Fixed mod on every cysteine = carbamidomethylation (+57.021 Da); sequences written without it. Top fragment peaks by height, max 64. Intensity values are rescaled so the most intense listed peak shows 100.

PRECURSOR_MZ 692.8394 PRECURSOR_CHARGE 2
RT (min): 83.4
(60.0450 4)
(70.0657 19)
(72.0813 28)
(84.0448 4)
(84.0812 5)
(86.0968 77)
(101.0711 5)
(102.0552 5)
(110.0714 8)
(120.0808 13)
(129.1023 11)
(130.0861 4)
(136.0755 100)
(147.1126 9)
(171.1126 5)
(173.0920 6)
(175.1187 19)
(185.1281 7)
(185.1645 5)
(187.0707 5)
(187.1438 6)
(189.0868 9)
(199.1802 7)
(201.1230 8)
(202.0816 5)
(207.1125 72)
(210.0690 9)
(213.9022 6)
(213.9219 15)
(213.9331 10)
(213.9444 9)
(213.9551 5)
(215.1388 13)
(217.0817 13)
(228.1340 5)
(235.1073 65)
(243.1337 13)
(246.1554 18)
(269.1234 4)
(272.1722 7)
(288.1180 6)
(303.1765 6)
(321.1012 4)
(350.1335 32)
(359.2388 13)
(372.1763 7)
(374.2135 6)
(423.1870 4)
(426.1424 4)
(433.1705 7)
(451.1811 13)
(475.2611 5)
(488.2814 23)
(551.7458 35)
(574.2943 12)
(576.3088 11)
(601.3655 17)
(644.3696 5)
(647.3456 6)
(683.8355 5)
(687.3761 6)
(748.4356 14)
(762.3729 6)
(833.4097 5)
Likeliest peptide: YADTGEFIEIAR - near certain, 99%
PTMs: none | Chemical formula: C62H93N15O21 | Calculated mass: 1383.6670 Da | Share of listed intensity explained: 64% | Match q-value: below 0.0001 | Taxon: Cryptococcus neoformans
Peak labels:
* 136.08 = imm Y
* 86.10 = imm L/I
* 207.11 = a2
* 235.11 = b2
* 350.13 = b3
* 488.28 = y4
* 175.12 = y1
* 246.16 = y2
* 601.37 = y5
* 748.44 = y6
* 217.08 = int DT
* 215.14 = int IE-CO
* 451.18 = b4
* 359.24 = y3
* 243.13 = int IE
* 120.08 = imm F
* 189.09 = int DT-CO
* 185.13 = int IA
* 433.17 = b4-H2O
* 288.12 = int ADT
* 102.06 = imm E
* 187.07 = int AD
* 683.84 = parent-H2O²⁺
* 84.04 = imm E-H2O
* 423.19 = a4

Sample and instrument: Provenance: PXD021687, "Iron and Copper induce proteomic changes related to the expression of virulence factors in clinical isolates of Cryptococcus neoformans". Sample: Cryptococcus neoformans VNI. The sample: strain: clinical isolate 2807 (VNI); material: cytoplasmic protein extract of yeast cells; medium: minimal medium. Proteolysis: trypsin. The instrument was Q Exactive HF.